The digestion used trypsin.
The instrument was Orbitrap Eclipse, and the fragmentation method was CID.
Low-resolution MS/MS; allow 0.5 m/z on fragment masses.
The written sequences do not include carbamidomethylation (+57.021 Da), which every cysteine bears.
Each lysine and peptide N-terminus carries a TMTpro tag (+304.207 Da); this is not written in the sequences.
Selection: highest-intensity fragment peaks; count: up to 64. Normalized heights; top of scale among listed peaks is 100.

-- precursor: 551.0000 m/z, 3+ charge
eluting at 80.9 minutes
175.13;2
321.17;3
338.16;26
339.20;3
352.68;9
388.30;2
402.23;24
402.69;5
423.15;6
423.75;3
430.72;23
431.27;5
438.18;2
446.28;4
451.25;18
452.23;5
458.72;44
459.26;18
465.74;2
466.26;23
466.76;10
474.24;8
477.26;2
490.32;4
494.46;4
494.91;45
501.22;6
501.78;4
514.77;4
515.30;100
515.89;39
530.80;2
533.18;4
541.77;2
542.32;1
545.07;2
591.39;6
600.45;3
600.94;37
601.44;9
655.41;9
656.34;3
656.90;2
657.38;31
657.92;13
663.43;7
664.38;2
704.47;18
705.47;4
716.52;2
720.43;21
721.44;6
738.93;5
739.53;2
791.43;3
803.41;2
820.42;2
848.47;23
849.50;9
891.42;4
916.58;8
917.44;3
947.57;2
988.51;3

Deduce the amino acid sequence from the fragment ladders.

The 3+ precursor ion, m/z 551.0000, has neutral mass 1649.978 Da.

Take water plus a proton (19.018) as the start and read the y series from the C-terminus:
y1 175.13: +156.11 = R
y2 338.16: +163.03 = Y
y3 451.25: +113.09 = L/I
y5 663.43: +212.18 = possibly D + P, or L/I + V
y6 720.43: +57.00 = G
y7 791.43: +71.00 = A
y8 848.47: +57.04 = G
y9 947.57: +99.10 = V
Step from the final y ion to the whole peptide (MH+): 703.42 = a stretch of undetermined residues

b series, N-terminal end first, starting from the mass of a proton (1.007):
b? 591.39: +590.38 = a stretch of undetermined residues
b? 704.47: +113.08 = L/I
b? 803.41: +98.94 = V
b? 988.51: +185.10 = possibly A + N, or G + Q

That gives [590.38]LVGAG[212.18]LYR; these steps do not settle the rest. L is written for L/I.

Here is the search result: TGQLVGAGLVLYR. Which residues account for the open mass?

[+304.2071]-TGQ weighs 590.335, for the gap of 590.38.
LV weighs 212.152, for the gap of 212.18.
Calculated mass 1649.979 Da; observed 1649.978 Da.

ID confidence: firm
Assignments: y1 = 175.13, y2-NH3 = 321.17, y2 = 338.16, b4^2 or y6-NH3^2 = 352.68, b5^2 = 402.23, b6^2 = 430.72, y3 = 451.25, y3 13C = 452.23, b7^2 = 466.26, y9^2 = 474.24, b8^2 = 494.91, y10^2 = 530.80, b3 = 591.39, b10^2 = 600.94, b11^2 = 657.38, y5 = 663.43, y5 13C = 664.38, b4 = 704.47, b4 13C = 705.47, y6 = 720.43, y6 13C = 721.44, b12^2 = 738.93, y7 = 791.43, b5 = 803.41, y8 = 848.47, y8 13C = 849.50, y9 = 947.57, b8 = 988.51